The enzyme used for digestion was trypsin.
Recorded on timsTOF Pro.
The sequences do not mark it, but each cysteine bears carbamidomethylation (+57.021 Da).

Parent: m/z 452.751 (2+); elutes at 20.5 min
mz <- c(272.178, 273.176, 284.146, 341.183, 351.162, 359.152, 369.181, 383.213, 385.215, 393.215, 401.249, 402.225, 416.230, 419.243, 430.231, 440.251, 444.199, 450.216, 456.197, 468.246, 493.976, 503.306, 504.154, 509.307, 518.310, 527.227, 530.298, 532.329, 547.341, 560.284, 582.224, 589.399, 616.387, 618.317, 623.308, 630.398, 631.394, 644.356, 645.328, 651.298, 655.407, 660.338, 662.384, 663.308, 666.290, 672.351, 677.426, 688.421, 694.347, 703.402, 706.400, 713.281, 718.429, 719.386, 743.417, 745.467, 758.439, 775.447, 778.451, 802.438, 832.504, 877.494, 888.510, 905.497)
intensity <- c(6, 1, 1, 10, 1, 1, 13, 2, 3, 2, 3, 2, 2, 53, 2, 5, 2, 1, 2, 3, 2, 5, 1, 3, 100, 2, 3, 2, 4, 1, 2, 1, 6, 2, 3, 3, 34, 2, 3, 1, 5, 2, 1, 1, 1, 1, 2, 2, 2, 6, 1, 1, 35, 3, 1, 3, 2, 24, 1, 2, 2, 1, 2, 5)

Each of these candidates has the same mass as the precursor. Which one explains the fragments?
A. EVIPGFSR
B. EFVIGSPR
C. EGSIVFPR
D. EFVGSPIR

C; EGSIVFPR. Matched b and y ion counts: 1 for A, 2 for B, 5 for C and 1 for D.

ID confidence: 0.99
Fragment assignments: b4-H2O (369.181), y3 (419.243), b5-H2O (468.246), y4 (518.310), y5 (631.394), y6 (718.429), y7 (775.447)